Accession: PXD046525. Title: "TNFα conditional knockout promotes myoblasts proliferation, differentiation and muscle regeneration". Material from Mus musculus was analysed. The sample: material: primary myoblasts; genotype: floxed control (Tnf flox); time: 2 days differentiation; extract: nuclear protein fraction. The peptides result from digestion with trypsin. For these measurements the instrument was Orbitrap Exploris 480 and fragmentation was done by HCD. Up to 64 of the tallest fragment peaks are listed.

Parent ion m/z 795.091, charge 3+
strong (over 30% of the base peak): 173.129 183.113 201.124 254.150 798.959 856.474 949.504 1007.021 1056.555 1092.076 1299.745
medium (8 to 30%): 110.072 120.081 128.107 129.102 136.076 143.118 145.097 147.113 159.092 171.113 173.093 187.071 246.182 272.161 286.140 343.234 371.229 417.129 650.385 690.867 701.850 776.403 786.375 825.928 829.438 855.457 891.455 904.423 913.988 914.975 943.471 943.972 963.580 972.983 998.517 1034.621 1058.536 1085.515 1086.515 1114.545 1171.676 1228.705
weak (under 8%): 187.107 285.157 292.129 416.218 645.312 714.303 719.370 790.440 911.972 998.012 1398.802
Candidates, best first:
* VTAVDADDPTVAGHATVLYQIVK - 99%
Elemental formula: C106H171N27O35
Calculated mass: 2382.2431 Da
Backbone bonds with an ion: 16 of 22
Protein match: Cadherin-5 (Cdh5, P55284)
Location: 171-193
Organism: Mus musculus
Order not fixed by the main ion series: V1-T2, P9-T10, T16-L18, Y19-I21
Peak labels: 1007.021 -> y19++; 254.150 -> b3-H2O; 798.959 -> y15++; 173.129 -> a2; 183.113 -> b2-H2O; 201.124 -> b2; 1056.555 -> y20++; 856.474 -> y16++; 949.504 -> y18++; 1092.076 -> y21++; 1299.745 -> y12; 143.118 -> internal-AV-CO; 913.988 -> y17++; 272.161 -> b3; 1228.705 -> y11; 173.093 -> internal-TA; 171.113 -> internal-AV; 136.076 -> imm(Y); 343.234 -> a4; 147.113 -> y1; 246.182 -> y2; 650.385 -> y5; 1034.621 -> y9; 129.102 -> y1-H2O; 286.140 -> internal-AVD; 998.517 -> y19-H2O++ iso1; 371.229 -> b4; 963.580 -> y8; 145.097 -> internal-TA-CO; 1171.676 -> y10; 187.071 -> internal-DA; 110.072 -> imm(H); 417.129 -> internal-DADD; 790.440 -> y15-NH3++; 998.012 -> y19-H2O++; 1398.802 -> y13; 292.129 -> internal-YQ